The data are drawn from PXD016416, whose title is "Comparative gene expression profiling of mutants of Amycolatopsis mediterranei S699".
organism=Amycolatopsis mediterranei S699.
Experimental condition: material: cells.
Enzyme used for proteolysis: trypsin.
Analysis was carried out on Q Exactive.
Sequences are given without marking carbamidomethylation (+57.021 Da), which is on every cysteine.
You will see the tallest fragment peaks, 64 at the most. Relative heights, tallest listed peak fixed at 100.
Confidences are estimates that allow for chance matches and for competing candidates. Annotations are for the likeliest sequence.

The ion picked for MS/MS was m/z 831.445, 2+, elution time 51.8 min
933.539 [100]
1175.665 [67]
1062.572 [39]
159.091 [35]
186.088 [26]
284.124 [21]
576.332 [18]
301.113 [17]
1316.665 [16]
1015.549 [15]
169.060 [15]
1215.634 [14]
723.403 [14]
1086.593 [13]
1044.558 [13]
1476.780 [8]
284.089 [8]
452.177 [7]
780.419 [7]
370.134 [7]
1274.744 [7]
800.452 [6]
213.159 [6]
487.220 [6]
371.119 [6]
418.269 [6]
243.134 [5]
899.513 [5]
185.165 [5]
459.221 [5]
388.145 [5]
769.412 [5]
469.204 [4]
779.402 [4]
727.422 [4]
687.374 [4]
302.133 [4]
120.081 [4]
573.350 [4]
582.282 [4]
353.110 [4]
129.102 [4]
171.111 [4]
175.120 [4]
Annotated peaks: 120.08 Imm-F, 129.10 y1-H2O, 169.06 b2-NH3, 185.17 internal VL-CO, 186.09 b2, 213.16 internal VL, 243.13 internal LE, 284.09 b3-NH3, 284.12 internal DSV-H2O, 301.11 b3, 302.13 internal DSV, 370.13 b4-H2O, 371.12 b4-NH3, 388.15 b4, 418.27 y4, 459.22 a5, 469.20 b5-H2O, 487.22 b5, 576.33 y6, 582.28 b6-H2O, 723.40 y7, 933.54 y9, 1044.56 y10-H2O, 1062.57 y10, 1175.67 y11, 1274.74 y12, 1476.78 y14
Likeliest peptide: GQDSVLEPLFSAGTLK (99%)
Modifications: none | Monoisotopic mass: 1660.8672 Da | Matched intensity: 73% | Bond coverage: 9 of 15 | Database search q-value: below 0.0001 | Precursor neutral mass: 1660.875 Da